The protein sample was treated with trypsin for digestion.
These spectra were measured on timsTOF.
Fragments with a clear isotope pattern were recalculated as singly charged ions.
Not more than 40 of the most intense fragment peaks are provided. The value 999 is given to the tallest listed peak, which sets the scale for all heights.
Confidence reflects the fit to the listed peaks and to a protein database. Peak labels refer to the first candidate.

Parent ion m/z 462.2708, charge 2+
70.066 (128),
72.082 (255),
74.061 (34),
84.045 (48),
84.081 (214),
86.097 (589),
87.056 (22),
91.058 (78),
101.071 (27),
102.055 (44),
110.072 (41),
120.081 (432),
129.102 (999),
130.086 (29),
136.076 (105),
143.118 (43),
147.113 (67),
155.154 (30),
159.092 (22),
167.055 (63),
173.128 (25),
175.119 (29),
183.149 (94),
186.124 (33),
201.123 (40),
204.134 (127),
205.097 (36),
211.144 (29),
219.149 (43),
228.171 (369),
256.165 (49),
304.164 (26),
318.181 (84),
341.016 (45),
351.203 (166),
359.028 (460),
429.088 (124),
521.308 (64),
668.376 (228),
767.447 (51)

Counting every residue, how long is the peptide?
Residues: 8.

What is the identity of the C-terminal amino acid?
Lysine, written K.

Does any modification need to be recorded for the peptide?
Yes, namely carbamidomethylation on the N-terminus.

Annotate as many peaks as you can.
147.113 = y1 +K | 204.134 = y2 +G | 351.203 = y3 +F | 521.308 = y5 +GL | 668.376 = y6 +F | 767.447 = y7 +V | 256.165 = b2 +(+57.02)-VV | 130.086 = y1-NH3 | 186.124 = y2-H2O | 129.102 = a1 | 228.171 = a2 | 205.097 = int(FG) | 304.164 = int(VFG) | 318.181 = int(FGL) | 72.082 = immonium V | 84.081 = immonium K-NH3 | 86.097 = immonium L/I | 120.081 = immonium F

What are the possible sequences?
(+57.02)-VVFGLFGK
Confidence: high, 90%

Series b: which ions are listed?
b2.

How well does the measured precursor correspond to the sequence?
Compared with the calculated m/z (462.2711), the error amounts to -0.6 ppm.

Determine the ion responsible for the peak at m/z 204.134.
m/z 204.134 corresponds to y2, i.e. the last 2 residues (GK), charge 1+.

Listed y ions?
y1, y2, y3, y5, y6 and y7.